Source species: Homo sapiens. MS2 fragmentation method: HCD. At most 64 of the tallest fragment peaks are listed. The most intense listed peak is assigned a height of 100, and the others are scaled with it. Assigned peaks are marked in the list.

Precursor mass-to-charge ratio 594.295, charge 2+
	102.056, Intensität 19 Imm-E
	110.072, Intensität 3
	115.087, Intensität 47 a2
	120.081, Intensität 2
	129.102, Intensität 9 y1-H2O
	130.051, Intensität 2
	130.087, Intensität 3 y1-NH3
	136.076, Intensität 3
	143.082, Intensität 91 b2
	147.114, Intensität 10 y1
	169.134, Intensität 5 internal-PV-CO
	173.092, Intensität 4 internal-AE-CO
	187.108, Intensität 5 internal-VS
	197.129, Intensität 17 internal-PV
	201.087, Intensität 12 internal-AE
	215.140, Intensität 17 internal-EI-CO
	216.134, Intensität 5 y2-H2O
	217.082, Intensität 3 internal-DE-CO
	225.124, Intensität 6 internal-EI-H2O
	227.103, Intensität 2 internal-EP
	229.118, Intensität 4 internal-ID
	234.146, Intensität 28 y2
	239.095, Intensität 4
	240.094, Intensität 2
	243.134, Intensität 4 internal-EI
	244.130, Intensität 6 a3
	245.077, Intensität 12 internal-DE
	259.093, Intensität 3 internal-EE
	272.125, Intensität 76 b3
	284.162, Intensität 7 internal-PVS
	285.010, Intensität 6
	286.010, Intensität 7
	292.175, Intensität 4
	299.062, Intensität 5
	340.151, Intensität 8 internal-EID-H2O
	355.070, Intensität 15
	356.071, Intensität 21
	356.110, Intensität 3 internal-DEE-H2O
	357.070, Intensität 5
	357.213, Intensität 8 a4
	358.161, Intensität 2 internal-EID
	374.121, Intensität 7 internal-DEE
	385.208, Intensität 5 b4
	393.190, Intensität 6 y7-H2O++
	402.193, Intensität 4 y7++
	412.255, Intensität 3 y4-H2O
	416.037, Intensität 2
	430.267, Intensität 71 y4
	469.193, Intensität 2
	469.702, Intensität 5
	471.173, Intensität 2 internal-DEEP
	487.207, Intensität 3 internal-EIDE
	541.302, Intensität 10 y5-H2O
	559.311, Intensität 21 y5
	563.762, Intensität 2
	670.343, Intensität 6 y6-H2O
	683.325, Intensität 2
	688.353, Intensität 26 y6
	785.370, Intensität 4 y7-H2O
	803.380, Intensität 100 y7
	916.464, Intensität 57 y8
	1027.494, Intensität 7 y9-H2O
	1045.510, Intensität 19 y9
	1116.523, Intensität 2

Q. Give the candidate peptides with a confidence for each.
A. AAEIDEEPVSK
Reliability: high, 99%

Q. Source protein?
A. Nascent polypeptide-associated complex subunit alpha (NACA, Q13765), residues 56 to 66 (other genes whose proteins hold it: 1).

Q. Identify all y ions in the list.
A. y1, y2, y4, y5, y6, y7, y8 and y9.

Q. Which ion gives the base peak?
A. That peak, m/z 803.380, is y7: the last 7 residues (DEEPVSK), charge 1+.

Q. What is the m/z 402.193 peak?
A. That peak, m/z 402.193, is y7++: the last 7 residues (DEEPVSK), charge 2+.